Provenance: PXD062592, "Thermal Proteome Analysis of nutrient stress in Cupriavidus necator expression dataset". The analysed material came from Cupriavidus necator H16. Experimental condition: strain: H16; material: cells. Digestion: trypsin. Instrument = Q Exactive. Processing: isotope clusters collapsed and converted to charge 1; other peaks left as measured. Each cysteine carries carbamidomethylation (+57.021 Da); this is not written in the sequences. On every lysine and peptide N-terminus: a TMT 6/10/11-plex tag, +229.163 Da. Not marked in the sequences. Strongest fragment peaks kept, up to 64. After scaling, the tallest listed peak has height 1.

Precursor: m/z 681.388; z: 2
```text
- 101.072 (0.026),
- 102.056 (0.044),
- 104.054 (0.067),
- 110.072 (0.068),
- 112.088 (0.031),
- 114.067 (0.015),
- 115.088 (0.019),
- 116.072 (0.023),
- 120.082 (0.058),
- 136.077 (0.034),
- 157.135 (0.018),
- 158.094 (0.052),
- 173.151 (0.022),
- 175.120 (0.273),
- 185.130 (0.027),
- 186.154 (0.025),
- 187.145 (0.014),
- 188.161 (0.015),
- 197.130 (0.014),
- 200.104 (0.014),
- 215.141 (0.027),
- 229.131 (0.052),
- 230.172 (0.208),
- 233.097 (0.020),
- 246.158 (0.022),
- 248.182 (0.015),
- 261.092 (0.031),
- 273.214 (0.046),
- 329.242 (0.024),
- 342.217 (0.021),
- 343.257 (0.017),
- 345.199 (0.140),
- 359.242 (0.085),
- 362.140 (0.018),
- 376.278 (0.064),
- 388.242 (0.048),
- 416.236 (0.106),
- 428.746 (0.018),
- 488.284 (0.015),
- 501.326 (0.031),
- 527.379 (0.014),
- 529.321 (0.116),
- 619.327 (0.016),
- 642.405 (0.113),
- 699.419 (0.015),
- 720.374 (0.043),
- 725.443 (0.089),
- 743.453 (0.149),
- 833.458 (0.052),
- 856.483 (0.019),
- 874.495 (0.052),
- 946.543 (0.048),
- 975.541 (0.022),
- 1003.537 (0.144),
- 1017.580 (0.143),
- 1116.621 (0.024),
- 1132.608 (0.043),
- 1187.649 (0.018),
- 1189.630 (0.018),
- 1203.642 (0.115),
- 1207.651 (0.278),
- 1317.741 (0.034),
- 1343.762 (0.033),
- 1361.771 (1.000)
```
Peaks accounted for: y1 +R at 175.120; y2 +A at 246.158; y3 +L at 359.242; y4 +E at 488.284; y5 +M at 619.327; y6 +T at 720.374; y7 +L at 833.458; y8 +L at 946.543; y9 +A at 1017.580; b1 +D at 345.199; b2 +A at 416.236; b3 +L at 529.321; b4 +L at 642.405; b5 +T at 743.453; b6 +M at 874.495; b7 +E at 1003.537; b8 +L at 1116.621; b9 +A at 1187.649; y1-NH3 at 158.094; y2-NH3 at 229.131; y3-NH3 at 342.217; b5-H2O at 725.443; b6-H2O at 856.483; a2 at 388.242; a3 at 501.326; a7 at 975.541; parent at 1361.771; internal-AL-CO at 157.135; internal-AL at 185.130; internal-LT-CO at 187.145; internal-LT-H2O at 197.130; internal-LT at 215.141; internal-TM at 233.097; internal-ME at 261.092; internal-TME at 362.140; immonium E at 102.056; immonium M at 104.054; immonium R-NH3 at 112.088; tag ion at 230.172
Proposed peptides:
- DALLTMELAR - confident
Molecular formula: C56[13C]4H105N14[15N]O18S
Theoretical neutral mass: 1360.7587 Da
Backbone bonds with an ion: 9 of 9
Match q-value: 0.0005
Protein: Transcription termination/antitermination protein NusA (nusA, Q0K9B8)
Residues: 414-423
Species: Cupriavidus necator
Observed mass: 1360.761 Da
Residues whose order the peaks leave open: none